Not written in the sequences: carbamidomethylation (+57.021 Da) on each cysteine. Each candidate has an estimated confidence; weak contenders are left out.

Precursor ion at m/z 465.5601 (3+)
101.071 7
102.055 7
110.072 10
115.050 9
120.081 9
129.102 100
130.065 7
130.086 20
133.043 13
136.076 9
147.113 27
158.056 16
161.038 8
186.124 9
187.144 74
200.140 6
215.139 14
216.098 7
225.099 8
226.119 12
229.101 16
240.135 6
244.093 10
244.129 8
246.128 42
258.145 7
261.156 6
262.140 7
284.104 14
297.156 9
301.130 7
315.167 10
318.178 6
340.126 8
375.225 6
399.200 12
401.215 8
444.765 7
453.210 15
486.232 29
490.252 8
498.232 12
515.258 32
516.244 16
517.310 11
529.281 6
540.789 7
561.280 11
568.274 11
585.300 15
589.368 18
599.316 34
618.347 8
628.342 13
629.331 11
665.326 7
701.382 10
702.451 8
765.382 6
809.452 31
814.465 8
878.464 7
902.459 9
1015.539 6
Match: CINELM(+15.99)KDVEK
Probability: 0.99
Lower-ranked matches: -
Modifications: oxidation on M6
Molecular formula: C57H99N15O21S2
Order taken from the database: C1-I2, N3-E4, V9-E10
Fragment assignments: 147.113 -> y1, 375.225 -> y3, 490.252 -> y4, 618.347 -> y5, 765.382 -> y6, 878.464 -> y7, 561.280 -> y9 2+, 453.210 -> b7 2+, 129.102 -> y1-H2O, 130.086 -> y1-NH3, 258.145 -> y2-H2O, 701.382 -> y6-CH4SO, 814.465 -> y7-CH4SO, 529.281 -> y9-CH4SO 2+, 133.043 -> a1, 246.128 -> a2, 102.055 -> E immonium

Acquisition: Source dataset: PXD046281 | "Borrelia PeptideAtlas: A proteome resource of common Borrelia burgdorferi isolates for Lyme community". This one is from Borreliella burgdorferi. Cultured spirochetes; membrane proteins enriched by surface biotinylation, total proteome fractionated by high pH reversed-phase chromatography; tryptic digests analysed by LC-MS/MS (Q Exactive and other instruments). Conditions of this sample: run type: fraction series; strain: B31-5A4; extract: total proteome, high pH reversed-phase fractionation; fraction: fraction 11.